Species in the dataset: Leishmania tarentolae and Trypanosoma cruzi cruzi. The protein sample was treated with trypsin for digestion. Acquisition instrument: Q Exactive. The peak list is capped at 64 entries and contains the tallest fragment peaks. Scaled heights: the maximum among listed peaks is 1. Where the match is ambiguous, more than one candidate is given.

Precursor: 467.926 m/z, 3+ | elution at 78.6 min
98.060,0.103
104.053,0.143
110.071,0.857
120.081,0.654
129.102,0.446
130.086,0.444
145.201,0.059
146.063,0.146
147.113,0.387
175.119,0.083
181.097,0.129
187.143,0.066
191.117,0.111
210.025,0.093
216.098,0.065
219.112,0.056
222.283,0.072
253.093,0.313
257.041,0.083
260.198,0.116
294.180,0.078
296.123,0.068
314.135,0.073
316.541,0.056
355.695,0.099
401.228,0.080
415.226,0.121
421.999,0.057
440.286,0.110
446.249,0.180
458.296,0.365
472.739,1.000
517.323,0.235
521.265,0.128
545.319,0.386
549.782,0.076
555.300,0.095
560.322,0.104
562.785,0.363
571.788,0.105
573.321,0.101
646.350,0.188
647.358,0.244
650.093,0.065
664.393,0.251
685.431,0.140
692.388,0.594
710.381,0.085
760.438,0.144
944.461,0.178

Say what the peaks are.
imm. H at 110.071; imm. F at 120.081; y1-H2O at 129.102; y1-NH3 at 130.086; y1 at 147.113; int(AF-CO) at 191.117; int(AF) at 219.112; int(HD) at 253.093; y2 at 260.198; int(DPT-H2O) at 296.123; int(DPT) at 314.135; y6 2+ at 355.695; b7 2+ at 415.226; y4-H2O at 440.286; b4 at 446.249; y4 at 458.296; b8 2+ at 472.739; a5 at 517.323; b9 2+ at 521.265; b5 at 545.319; b10-H2O 2+ at 562.785; b10 2+ at 571.788; y5 at 573.321; a6 at 664.393; b6 at 692.388; y6 at 710.381; b8 at 944.461

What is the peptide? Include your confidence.
ARAFVFHDPTLK (99%)

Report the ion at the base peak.
The ion at m/z 472.739 is b8 2+, corresponding to the first 8 residues (ARAFVFHD), charge 2+.

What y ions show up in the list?
y1, y2, y4, y5 and y6.

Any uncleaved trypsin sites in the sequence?
1 in total, after R2.